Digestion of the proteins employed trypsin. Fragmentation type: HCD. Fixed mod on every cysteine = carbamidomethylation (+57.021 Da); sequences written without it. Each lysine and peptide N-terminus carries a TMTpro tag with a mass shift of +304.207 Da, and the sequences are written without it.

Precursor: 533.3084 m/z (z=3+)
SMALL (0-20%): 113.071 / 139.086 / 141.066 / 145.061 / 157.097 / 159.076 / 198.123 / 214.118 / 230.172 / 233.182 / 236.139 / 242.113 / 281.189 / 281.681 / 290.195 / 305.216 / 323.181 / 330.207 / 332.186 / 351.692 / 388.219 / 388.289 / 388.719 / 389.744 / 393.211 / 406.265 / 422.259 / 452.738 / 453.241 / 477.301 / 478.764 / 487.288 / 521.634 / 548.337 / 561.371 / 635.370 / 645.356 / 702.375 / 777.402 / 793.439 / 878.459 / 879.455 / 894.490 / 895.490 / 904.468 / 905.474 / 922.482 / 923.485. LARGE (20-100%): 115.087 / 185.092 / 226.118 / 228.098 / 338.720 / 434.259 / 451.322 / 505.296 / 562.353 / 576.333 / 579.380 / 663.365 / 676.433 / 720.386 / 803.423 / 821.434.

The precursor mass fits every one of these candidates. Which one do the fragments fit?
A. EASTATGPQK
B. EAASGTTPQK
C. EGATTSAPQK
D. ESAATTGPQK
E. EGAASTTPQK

EAASGTTPQK (B). b and y ions that find a matching peak: 8 for A, 12 for B, 8 for C, 8 for D and 9 for E.

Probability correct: 0.99
Fragment matches: y1+ (451.322), y2+ (579.380), y2++ (290.195), y3+ (676.433), y3++ (338.720), b1+ (434.259), b2+ (505.296), b3+ (576.333), b4+ (663.365), b5+ (720.386), b6+ (821.434), b7+ (922.482), y2-H2O+ (561.371), y2-NH3+ (562.353), y2-NH3++ (281.681), y3-NH3++ (330.207), b2-H2O+ (487.288), b4-H2O+ (645.356), b5-H2O+ (702.375), b6-H2O+ (803.423), b7-H2O+ (904.468), a1+ (406.265), a2+ (477.301), a3+ (548.337), a4+ (635.370), a6+ (793.439), a7+ (894.490), int. AS-H2O (141.066), int. SG (145.061), int. AS (159.076), int. PQ-CO (198.123), int. PQ (226.118), tag ion (305.216), a7+ M+1 (895.490), b7-H2O+ M+1 (905.474)